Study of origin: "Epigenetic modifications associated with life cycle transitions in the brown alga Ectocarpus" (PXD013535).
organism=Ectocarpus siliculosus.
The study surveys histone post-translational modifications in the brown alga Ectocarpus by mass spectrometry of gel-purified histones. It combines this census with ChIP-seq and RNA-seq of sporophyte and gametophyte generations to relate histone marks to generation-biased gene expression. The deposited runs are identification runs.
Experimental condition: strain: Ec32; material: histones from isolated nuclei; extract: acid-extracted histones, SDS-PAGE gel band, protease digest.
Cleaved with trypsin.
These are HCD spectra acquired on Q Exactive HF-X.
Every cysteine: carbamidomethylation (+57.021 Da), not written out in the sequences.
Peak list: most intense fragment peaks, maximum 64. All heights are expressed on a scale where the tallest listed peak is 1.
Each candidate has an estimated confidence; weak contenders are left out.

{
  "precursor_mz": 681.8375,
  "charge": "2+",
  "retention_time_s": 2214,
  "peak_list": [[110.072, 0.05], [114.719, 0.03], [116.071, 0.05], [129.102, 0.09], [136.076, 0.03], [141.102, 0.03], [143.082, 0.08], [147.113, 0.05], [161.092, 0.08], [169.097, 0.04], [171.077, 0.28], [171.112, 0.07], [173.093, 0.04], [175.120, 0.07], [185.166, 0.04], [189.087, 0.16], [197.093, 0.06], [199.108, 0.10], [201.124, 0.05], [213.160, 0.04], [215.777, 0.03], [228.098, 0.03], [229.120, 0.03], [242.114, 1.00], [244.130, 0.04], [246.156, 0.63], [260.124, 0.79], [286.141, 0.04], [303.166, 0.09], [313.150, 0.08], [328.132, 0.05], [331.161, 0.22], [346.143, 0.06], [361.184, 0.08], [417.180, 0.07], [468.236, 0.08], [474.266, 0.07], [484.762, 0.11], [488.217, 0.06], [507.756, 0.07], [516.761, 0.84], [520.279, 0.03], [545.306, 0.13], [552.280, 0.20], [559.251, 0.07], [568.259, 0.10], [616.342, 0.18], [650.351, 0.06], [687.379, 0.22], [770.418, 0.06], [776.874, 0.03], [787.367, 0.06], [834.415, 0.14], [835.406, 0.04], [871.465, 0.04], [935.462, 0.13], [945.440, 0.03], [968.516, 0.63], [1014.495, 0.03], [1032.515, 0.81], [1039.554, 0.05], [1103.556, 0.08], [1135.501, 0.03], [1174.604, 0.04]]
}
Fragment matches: y1 at 175.120, y2 at 246.156, y3 at 361.184, y4 at 474.266, y5 at 545.306, y6 at 616.342, y7 at 687.379, y8 at 834.415, y9 at 935.462, y9^2 at 468.236, y10 at 1032.515, y10^2 at 516.761, y11 at 1103.556, y11^2 at 552.280, b2 at 189.087, b3 at 260.124, b4 at 331.161, y8-64 at 770.418, y9-64 at 871.465, y10-64 at 968.516, y10-18 at 1014.495, y10-64^2 at 484.762, y10-18^2 at 507.756, y11-64 at 1039.554, y11-64^2 at 520.279, b2-18 at 171.077, b3-18 at 242.114, b4-18 at 313.150, a2 at 161.092, a4 at 303.166, int(AP-28) at 141.102, int(AA) at 143.082, int(AP) at 169.097, int(PT-28) at 171.112, int(TA) at 173.093, int(PT) at 199.108, int(LD-28) at 201.124, int(LD) at 229.120, int(TAA) at 244.130, int(PTM[+15.9949]-18) at 328.132, int(PTM[+15.9949]) at 346.143, int(APTM[+15.9949]) at 417.180, int(PTM[+15.9949]AA) at 488.217, int(PTM[+15.9949]AAA) at 559.251
Shortlist:
#1 STAAPTM[+15.9949]AAALDAR [confident, 99%]
PTMs: oxidation on M7
Calculated monoisotopic mass: 1361.6609 Da
Intensity explained: 90%
Bonds covered: 12 of 13
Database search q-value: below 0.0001
Protein's organism: Ectocarpus siliculosus
Observed mass: 1361.660 Da
Residues whose order the peaks leave open: S1-T2